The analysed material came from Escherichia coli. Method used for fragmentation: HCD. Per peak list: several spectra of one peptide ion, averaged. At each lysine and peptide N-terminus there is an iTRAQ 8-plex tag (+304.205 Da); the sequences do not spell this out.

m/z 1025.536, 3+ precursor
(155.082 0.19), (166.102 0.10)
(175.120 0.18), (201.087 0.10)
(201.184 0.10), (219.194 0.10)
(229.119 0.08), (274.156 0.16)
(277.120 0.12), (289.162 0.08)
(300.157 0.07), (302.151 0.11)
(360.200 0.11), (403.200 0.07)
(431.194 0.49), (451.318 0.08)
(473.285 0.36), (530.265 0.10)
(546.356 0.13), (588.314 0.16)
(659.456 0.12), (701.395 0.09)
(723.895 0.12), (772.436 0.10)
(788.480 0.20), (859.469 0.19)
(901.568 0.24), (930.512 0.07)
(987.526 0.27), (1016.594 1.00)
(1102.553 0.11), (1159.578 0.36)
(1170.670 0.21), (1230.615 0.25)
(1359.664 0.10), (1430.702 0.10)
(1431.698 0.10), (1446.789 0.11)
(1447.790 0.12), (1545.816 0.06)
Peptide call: QLLELDPGFEVVAEAGDGASAIDLANR
Estimated probability: 99%
Molecular formula: C127[13C]7H216N35[15N]O46 | Intensity explained: 86%
Assigned peaks: 175.120 (y1); 289.162 (y2); 360.200 (y3); 473.285 (y4); 588.314 (y5); 701.395 (y6); 772.436 (y7); 859.469 (y8); 930.512 (y9); 987.526 (y10); 1102.553 (y11); 1159.578 (y12); 1230.615 (y13); 1359.664 (y14); 1430.702 (y15); 546.356 (b2); 788.480 (b4); 901.568 (b5); 1016.594 (b6); 1170.670 (b8); 1446.789 (b10); 155.082 (int(PG)); 201.087 (int(AE)); 229.119 (int(LD)); 277.120 (int(FE)); 300.157 (int(VAE)); 302.151 (int(PGF)); 431.194 (int(PGFE)); 530.265 (int(PGFEV)); 1431.698 (y15 13C); 1447.790 (b10 13C)